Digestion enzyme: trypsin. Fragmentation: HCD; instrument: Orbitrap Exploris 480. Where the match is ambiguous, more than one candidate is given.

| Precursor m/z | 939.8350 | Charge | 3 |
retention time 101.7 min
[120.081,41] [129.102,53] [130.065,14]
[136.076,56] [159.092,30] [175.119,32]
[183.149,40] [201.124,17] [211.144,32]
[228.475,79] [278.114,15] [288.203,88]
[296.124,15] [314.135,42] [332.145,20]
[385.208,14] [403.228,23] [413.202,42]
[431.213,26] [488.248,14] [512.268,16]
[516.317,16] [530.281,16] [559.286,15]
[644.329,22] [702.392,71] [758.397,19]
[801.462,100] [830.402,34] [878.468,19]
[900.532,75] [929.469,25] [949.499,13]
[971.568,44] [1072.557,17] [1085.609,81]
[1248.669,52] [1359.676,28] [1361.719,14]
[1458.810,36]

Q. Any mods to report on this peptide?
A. No, none to report.

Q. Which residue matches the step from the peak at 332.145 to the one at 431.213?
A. The interval measures 99.068 and matches valine (V), residue mass 99.068.

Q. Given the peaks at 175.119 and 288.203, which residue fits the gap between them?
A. Delta = 113.084; match: leucine or isoleucine (L/I) (residue mass 113.084).

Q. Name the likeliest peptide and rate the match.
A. ETTVVWDKITGEPLYNAVVWLDLR, probability 99%

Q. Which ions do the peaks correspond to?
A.
ion	m/z
imm Y	136.076
imm W	159.092
y1	175.119
internal PL-28	183.149
internal TV	201.124
internal PL	211.144
internal YN	278.114
y2	288.203
b3-18	314.135
b3	332.145
y3	403.228
b4-18	413.202
b4	431.213
internal PLYN	488.248
b5-18	512.268
y4	516.317
b5	530.281
internal PLYNA	559.286
y5	702.392
y6	801.462
y7	900.532
y8	971.568
b9	1072.557
y9	1085.609
y10	1248.669
b12	1359.676
y12	1458.810

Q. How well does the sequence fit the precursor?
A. Taking 939.8322 as the calculated m/z, the error equals +2.9 ppm.

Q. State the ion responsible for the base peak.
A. The ion y6 gives the peak at m/z 801.462; it corresponds to the last 6 residues (VWLDLR), charge 1+.

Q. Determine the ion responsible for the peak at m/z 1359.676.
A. Assignment for m/z 1359.676: b12, i.e. the first 12 residues (ETTVVWDKITGE), charge 1+.